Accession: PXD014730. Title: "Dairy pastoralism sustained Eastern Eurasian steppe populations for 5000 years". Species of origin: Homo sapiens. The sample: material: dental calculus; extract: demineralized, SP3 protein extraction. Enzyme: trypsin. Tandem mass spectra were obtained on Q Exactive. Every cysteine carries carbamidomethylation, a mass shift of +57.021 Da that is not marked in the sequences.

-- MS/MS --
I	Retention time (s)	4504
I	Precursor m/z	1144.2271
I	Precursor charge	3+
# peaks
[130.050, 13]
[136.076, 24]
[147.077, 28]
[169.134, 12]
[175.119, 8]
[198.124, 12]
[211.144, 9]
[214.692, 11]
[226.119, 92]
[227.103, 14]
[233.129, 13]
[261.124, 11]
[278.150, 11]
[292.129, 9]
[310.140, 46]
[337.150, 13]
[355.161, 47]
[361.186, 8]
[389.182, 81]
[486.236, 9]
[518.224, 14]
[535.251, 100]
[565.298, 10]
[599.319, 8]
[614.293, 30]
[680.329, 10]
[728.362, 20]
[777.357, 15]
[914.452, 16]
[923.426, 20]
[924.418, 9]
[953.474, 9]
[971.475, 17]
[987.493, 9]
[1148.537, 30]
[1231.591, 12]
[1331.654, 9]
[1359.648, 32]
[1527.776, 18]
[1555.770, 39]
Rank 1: IGRFGYGYGPYQPVPEQPLYPQPYQPQYQ, probability 90%
Modifications: none
Matched intensity: 91%
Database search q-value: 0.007
From protein: Statherin (STATH, P02808)
Protein positions: 30-58
Specificity: one end was not made by the enzyme
Peak identities: y(1)-NH3 = 130.05, Y immonium = 136.08, y(1) = 147.08, int. QP-CO = 198.12, int. PL = 211.14, int. QP = 226.12, int. PE = 227.10, int. PY-CO = 233.13, int. PY = 261.12, y(2)-H2O = 292.13, y(2) = 310.14, int. PEQ-H2O = 337.15, int. PEQ = 355.16, int. PYQ = 389.18, b(9)^2+ = 486.24, y(4)-NH3 = 518.22, y(4) = 535.25, int. PEQPL = 565.30, int. PLYPQ = 599.32, int. PQPYQ = 614.29, b(12)^2+ = 680.33, int. PEQPLY = 728.36, int. PYQPQY = 777.36, b(8) = 914.45, y(7) = 923.43, b(9) = 971.48, y(9) = 1148.54, b(11) = 1231.59, a(12) = 1331.65, b(12) = 1359.65, a(14) = 1527.78, b(14) = 1555.77